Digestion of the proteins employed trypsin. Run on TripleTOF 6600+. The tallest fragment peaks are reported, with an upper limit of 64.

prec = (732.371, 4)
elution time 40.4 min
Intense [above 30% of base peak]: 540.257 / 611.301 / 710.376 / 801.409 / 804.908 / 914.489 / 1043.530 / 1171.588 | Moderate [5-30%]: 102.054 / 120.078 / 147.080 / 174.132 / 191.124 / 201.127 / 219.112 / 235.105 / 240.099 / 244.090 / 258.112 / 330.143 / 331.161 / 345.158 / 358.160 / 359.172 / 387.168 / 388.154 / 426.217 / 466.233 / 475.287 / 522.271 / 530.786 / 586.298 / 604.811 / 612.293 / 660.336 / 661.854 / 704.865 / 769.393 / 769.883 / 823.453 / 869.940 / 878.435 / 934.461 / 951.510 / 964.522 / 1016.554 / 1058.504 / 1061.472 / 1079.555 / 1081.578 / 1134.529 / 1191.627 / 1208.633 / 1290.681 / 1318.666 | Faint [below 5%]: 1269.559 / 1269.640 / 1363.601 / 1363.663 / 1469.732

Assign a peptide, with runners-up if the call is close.
LSSRLDELEQFAESLEQQIVANHNR
Confidence in the match: almost certain, 99%

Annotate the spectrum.
426.217 [y3], 540.257 [y4], 611.301 [y5], 710.376 [y6], 823.453 [y7], 951.510 [y8], 1079.555 [y9], 1208.633 [y10], 604.811 [y10^2], 704.865 [y12^2], 769.393 [y13^2], 804.908 [y14^2], 878.435 [y15^2], 1363.663 [y23^2], 201.127 [b2], 801.409 [b7], 914.489 [b8], 1043.530 [b9], 522.271 [b9^2], 1171.588 [b10], 586.298 [b10^2], 1318.666 [b11], 869.940 [y15-NH3^2], 219.112 [int(FA)], 358.160 [int(LDE)], 102.054 [imm(E)]

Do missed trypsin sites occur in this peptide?
The sequence shows 1: after R4.

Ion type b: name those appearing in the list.
b2, b7, b8, b9, b10 and b11.

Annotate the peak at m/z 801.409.
The peak at m/z 801.409 is assigned to b7, which represents the first 7 residues (LSSRLDE), charge 1+.